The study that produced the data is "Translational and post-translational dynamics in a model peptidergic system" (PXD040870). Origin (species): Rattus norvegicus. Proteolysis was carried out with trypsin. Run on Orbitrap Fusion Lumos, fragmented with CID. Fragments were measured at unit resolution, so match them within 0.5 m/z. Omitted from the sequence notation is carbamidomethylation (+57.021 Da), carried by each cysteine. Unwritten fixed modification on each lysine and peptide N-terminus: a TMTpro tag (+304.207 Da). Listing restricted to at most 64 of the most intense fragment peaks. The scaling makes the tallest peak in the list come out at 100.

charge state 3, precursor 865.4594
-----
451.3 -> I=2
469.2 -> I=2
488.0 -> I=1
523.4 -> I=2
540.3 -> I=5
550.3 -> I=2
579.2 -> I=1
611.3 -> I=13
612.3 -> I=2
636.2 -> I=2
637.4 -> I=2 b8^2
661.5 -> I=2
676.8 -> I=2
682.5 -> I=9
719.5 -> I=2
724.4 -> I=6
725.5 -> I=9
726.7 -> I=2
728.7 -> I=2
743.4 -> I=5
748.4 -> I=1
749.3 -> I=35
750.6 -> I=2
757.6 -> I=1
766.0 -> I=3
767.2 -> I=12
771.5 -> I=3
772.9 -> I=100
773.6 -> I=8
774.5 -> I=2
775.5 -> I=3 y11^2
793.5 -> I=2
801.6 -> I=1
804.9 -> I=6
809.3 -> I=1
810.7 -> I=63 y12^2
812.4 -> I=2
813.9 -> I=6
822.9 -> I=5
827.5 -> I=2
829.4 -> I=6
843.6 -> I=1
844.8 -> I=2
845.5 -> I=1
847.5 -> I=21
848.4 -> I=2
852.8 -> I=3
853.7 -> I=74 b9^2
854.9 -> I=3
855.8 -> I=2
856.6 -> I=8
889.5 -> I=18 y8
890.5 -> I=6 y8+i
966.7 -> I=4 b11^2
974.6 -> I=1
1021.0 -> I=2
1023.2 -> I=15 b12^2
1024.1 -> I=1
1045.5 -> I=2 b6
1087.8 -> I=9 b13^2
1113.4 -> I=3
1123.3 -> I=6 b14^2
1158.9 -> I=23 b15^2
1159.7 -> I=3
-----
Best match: SCFQFANNKPEIEAALF (prob. 99%)
Molecular formula: C106[13C]14H182N24[15N]4O33S; Calculated mass: 2593.3496 Da; Bonds covered: 9 of 16; Neutral mass: 2593.356 Da; Residues the ladder does not order: S1-F5, P10-E11, L16-F17